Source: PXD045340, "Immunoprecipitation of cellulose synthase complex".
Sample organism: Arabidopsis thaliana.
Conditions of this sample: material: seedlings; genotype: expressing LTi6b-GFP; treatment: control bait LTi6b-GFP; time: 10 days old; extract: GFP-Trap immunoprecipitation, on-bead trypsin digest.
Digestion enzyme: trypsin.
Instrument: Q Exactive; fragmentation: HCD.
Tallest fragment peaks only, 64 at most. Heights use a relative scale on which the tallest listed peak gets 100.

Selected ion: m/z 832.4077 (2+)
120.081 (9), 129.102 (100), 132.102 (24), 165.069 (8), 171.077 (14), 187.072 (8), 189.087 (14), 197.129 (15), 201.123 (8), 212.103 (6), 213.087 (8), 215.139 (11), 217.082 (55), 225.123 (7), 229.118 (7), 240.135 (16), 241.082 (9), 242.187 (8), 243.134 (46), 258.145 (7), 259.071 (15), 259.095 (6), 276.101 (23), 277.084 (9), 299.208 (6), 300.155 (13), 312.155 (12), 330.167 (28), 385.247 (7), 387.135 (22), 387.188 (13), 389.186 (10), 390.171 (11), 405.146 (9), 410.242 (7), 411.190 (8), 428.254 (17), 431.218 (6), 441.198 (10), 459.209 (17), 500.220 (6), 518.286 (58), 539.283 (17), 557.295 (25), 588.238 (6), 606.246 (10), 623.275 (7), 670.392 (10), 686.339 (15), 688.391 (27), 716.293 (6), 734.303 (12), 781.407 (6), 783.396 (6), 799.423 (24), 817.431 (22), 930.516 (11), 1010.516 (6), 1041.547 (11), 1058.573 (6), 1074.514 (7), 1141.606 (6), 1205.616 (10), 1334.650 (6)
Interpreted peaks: y(4) (518.286), b(2) (217.082), y(2)-H2O (243.134), b(3) (330.167), y(6) (688.391), y(7)-H2O (799.423), y(1) (132.102), int(M(ox)Q) (276.101), y(7) (817.431), int(EM(ox)Q-H2O) (387.135), int(EGLK) (428.254), b(4) (459.209), int(KE-H2O) (240.135), a(2) (189.087), int(KEE) (387.188), int(IEG) (300.155), b(3)-H2O (312.155), b(6) (734.303), y(9)-NH3 (1041.547), y(8) (930.516), int(LEM(ox)) (390.171), y(10) (1205.616), int(M(ox)QI) (389.186), b(5) (606.246), b(4)-H2O (441.198), int(EM(ox)) (277.084), int(EM(ox)Q) (405.146), int(EE-H2O) (241.082), int(DL-CO) (201.123), int(LK) (242.187), int(EG) (187.072), int(KE) (258.145), int(DL) (229.118), int(EE) (259.095), y(11) (1334.650), b(5)-H2O (588.238), b(6)-H2O (716.293), y(10)-CH4SO (1141.606), y(9) (1058.573), int(GLK) (299.208), a(4) (431.218)
ID: TDLEM(ox)QIEGLKEEL (99%)
Mods: oxidation on M5 | Molecular formula: C70H118N16O28S | Theoretical neutral mass: 1662.8022 Da | Matched intensity: 66% | Cleavages seen: 9 of 13 | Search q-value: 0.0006 | Source protein: Keratin, type I cytoskeletal 16 (KRT16, P08779) | Peptide ends: one end was not made by the enzyme